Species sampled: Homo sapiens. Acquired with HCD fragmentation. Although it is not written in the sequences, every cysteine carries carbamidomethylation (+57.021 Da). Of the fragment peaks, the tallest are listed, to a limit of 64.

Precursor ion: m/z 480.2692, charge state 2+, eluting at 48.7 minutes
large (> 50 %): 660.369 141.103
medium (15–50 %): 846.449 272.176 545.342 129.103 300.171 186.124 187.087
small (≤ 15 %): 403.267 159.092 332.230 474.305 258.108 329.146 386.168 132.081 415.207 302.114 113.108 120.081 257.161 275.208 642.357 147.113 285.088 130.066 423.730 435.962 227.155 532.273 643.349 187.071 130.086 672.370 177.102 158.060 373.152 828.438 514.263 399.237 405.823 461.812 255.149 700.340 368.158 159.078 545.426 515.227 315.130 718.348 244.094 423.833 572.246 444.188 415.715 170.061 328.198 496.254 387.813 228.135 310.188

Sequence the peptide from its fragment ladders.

At charge 2+, a precursor m/z of 480.2692 gives a neutral mass of 958.524 Da.

y ladder, read from the C-terminal end, beginning with water plus a proton (19.018):
y1 147.113: +128.095 = K
y2 275.208: +128.095 = K
y3 332.230: +57.022 = G
y4 403.267: +71.037 = A
y5 474.305: +71.038 = A
y6 545.342: +71.037 = A
y7 660.369: +115.027 = D
y8 846.449: +186.080 = W
From the end of the y ladder to the whole peptide (MH+): 113.08 = L/I

The matched peptide is IWDAAAGKK, calculated mass 958.524 Da. Telling L from I takes more than these masses.

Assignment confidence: very high, 99%
Matched peaks: y1-H2O (129.10), y1-NH3 (130.09), y1 (147.11), DA-CO internal (159.08), immonium W (159.09), GK internal (186.12), DA internal (187.07), AGK internal (257.16), DAA internal (258.11), a2 (272.18), y2 (275.21), b2 (300.17), WD internal (302.11), AAGK internal (328.20), DAAA internal (329.15), y3 (332.23), WDA internal (373.15), y4 (403.27), y8++ (423.73), WDAA internal (444.19), y5 (474.31), y6 (545.34), y7-H2O (642.36), y7-NH3 (643.35), y7 (660.37), y8-H2O (828.44), y8 (846.45)